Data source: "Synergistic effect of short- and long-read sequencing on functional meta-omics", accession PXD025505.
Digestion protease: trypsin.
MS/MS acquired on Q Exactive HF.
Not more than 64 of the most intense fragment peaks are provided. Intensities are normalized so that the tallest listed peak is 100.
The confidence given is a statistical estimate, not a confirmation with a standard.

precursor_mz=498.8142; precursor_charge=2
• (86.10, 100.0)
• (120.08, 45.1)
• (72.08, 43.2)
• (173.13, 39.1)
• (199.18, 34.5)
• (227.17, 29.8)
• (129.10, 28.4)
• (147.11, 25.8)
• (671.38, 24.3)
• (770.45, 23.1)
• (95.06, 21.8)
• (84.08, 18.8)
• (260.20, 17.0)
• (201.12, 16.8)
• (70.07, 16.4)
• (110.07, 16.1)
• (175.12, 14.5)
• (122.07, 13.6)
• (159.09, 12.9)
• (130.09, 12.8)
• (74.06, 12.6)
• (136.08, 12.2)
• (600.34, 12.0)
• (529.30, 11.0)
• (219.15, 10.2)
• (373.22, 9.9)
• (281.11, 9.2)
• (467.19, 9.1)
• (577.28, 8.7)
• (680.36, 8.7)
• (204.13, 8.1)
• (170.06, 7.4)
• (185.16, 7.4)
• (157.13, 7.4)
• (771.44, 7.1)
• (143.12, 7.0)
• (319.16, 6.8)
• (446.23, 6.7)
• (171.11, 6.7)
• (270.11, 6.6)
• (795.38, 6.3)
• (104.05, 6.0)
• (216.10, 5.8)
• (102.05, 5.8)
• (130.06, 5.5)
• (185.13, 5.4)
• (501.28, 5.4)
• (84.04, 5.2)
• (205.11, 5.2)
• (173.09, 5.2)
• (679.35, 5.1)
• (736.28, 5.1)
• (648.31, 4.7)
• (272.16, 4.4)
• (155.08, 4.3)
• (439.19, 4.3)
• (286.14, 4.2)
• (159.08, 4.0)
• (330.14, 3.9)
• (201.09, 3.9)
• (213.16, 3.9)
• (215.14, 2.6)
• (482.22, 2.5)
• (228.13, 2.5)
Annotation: y1+ (175.12), y4+ (501.28), y5+ (600.34), y6+ (671.38), y7+ (770.45), b2+ (227.17), a2+ (199.18), imm. P (70.07), imm. V (72.08), imm. T (74.06), imm. Q-NH3 (84.04), imm. L/I (86.10)
Assignment: LLVAVQPTR, 99%
Modified residues: none | Share of listed intensity explained: 38% | Residues the ladder does not order: Q6-T8